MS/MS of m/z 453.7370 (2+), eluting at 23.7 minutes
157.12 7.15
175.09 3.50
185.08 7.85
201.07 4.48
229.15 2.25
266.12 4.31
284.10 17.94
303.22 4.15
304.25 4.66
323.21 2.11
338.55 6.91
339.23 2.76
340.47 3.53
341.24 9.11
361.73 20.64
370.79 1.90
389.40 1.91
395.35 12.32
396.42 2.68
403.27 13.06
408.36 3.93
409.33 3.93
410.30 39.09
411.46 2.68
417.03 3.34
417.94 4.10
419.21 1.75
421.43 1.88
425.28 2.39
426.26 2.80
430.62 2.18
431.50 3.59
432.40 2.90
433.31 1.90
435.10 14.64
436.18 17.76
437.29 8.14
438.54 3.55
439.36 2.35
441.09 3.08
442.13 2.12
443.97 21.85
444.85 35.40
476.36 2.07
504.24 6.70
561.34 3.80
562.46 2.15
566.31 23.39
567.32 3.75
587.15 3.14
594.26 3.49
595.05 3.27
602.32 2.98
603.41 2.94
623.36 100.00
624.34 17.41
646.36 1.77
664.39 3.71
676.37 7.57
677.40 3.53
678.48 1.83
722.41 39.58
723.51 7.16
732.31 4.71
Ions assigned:
175.09	y1
185.08	b2
266.12	b3-H2O
284.10	b3
304.25	y2
323.21	b4-H2O
341.24	b4
361.73	y6++
403.27	y3
410.30	y7++
444.85	precursor-H2O++
504.24	b5
566.31	y4
567.32	y4 isotope
623.36	y5
624.34	y5 isotope
722.41	y6
723.51	y6 isotope
732.31	b7
ID: SPVGYVER (confident)
PTMs: none
Elemental formula: C40H63N11O13
Calculated monoisotopic mass: 905.4607 Da
Share of listed intensity explained: 64%
Observed mass: 905.459 Da
Residues the ladder does not order: none

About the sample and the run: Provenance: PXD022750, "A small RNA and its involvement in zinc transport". The sample derives from Haloferax volcanii. Sample conditions: strain: H66; genotype: wild type; material: cells; extract: cytosolic fraction; medium: Hv-Ca medium with uracil; time: exponential phase (OD650 0.6-0.74). Proteolysis was carried out with trypsin. Mass spectrometer: LTQ Orbitrap Velos. Fragmentation method: CID. Fragment m/z values are accurate only to about 0.5.